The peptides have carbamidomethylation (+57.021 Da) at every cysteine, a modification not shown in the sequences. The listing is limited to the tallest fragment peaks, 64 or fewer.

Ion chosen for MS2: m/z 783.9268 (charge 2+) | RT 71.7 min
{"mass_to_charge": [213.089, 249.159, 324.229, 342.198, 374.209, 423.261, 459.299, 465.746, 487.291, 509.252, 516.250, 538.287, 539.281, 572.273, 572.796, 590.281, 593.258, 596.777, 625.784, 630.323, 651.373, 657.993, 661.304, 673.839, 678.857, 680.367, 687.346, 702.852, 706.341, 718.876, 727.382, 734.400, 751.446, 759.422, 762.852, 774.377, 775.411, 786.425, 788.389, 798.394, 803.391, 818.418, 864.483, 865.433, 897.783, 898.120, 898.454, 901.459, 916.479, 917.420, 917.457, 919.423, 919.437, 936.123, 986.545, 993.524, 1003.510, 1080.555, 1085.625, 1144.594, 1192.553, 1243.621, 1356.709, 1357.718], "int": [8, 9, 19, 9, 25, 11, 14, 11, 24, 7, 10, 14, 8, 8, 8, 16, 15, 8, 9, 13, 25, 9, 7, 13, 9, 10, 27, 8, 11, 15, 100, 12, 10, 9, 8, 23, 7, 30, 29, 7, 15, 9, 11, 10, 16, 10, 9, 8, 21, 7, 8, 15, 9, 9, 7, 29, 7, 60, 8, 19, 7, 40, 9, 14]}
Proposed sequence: LPIYSENVIDIYK
Assignment confidence: confident
Modified residues: none
Formula: C74H115N15O22
Matched intensity: 50%
Bonds covered: 9 of 12
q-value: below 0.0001
Assignments:
- y(3), 423.261
- y(4), 538.287
- y(5), 651.373
- y(7), 864.483
- y(8), 993.524
- y(9), 1080.555
- y(10), 1243.621
- y(11), 1356.709
- y(11)^2, 678.857
- y(12)^2, 727.382
- b(3), 324.229
- b(4), 487.291
- b(8), 916.479
- b(10), 1144.594
- y(12)-NH3^2, 718.876
- a(4), 459.299
- precursor-NH3^2, 775.411
- internal PIY, 374.209
- internal PIYSE, 590.281
- y(11) isotope, 1357.718

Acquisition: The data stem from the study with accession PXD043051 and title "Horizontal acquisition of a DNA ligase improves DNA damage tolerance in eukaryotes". Organism of origin: Adineta vaga. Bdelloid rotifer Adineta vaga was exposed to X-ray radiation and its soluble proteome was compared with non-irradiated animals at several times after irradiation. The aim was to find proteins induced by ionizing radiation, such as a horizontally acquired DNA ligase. Experimental condition: material: whole animal soluble protein extract. Proteolytic enzyme: trypsin. MS used: timsTOF Pro.